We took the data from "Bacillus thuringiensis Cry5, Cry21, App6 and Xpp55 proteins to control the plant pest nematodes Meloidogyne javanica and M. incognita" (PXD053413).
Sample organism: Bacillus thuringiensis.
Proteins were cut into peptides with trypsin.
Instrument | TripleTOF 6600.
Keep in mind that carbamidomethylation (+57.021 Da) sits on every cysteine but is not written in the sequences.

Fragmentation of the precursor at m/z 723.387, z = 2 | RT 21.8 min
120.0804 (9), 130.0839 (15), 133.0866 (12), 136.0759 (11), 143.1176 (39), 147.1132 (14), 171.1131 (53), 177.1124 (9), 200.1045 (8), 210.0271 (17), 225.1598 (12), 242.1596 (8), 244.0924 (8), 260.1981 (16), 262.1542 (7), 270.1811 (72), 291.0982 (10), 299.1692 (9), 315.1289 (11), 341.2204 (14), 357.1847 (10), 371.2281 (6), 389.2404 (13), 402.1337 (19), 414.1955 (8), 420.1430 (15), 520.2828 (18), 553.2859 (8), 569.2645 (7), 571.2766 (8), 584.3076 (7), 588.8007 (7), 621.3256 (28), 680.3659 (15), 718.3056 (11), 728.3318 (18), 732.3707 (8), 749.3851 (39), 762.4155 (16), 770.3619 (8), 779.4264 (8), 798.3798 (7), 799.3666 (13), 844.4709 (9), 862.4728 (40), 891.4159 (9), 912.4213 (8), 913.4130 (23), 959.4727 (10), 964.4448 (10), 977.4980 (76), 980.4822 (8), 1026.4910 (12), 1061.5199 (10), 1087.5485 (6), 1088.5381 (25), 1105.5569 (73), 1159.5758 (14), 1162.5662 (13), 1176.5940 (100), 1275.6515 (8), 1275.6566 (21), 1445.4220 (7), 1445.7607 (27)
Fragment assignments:
mz,ion
130.0839,y_1-NH3
143.1176,a_2
147.1132,y_1
171.1131,b_2
200.1045,int. AQ
244.0924,int. QD
260.1981,y_2
270.1811,b_3
299.1692,int. VAQ
315.1289,int. AQD
341.2204,b_4
371.2281,y_3-H2O
389.2404,y_3
520.2828,y_4
553.2859,y_9(2+)
584.3076,b_6
588.8007,y_10(2+)
621.3256,y_5
680.3659,b_7-NH3
732.3707,y_6-NH3
749.3851,y_6
844.4709,y_7-H2O
862.4728,y_7
977.4980,y_8
1087.5485,y_9-H2O
1088.5381,y_9-NH3
1105.5569,y_9
1159.5758,y_10-NH3
1176.5940,y_10
1275.6566,y_11
1445.7607,precursor
Assignment: GIVAQDLQTMEIK, secure
Formula: C62H108N16O21S; Explained intensity: 69%; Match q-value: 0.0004; Measured neutral mass: 1444.759 Da